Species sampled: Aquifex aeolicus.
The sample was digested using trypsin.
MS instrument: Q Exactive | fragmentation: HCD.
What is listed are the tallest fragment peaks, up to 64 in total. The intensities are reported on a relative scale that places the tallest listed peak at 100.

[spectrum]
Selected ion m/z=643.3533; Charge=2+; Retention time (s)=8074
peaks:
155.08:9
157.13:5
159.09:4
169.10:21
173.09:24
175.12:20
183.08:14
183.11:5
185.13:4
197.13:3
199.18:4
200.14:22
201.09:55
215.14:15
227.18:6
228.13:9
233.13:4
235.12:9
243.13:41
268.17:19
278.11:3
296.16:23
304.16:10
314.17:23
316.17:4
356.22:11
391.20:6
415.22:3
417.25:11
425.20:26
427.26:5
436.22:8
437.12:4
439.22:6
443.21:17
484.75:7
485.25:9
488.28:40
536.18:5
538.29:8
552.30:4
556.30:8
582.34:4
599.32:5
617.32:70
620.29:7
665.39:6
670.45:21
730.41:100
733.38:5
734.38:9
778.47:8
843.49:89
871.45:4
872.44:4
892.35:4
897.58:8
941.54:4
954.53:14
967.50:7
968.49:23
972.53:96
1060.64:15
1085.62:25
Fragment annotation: 175.12 (y1 +R) | 304.16 (y2 +E) | 417.25 (y3 +L) | 488.28 (y4 +A) | 617.32 (y5 +E) | 730.41 (y6 +L) | 843.49 (y7 +L) | 972.53 (y8 +E) | 1085.62 (y9 +I) | 201.09 (b2 +EA) | 314.17 (b3 +I) | 443.21 (b4 +E) | 556.30 (b5 +L) | 599.32 (y5-H2O) | 954.53 (y8-H2O) | 183.08 (b2-H2O) | 296.16 (b3-H2O) | 425.20 (b4-H2O) | 538.29 (b5-H2O) | 173.09 (a2) | 415.22 (a4) | 157.13 (internal AI-CO) | 185.13 (internal AI) | 199.18 (internal LL-CO) | 215.14 (internal IE-CO) | 227.18 (internal LL) | 243.13 (internal IE) | 356.22 (internal IEL) | 427.26 (internal AIEL)
Candidate peptides:
1. EAIELLEALER: very high
Chemical formula: C56H96N14O20; Error: -0.4 ppm; Matched intensity: 73%; Cleavages seen: 9 of 10; Source protein: Uncharacterized protein aq_754 (aq_754, O66956); Protein positions: 34-44; Organism: Aquifex aeolicus; Neutral mass: 1284.692 Da
Probable co-eluting peptide: M[Oxidation]EC[Carbamidomethyl]VLENPYILIYEK (3+, m/z 643.98): 437.12 (b3) | 439.22 (y3) | 536.18 (b4) | 552.30 (y4) | 665.39 (y5) | 778.47 (y6)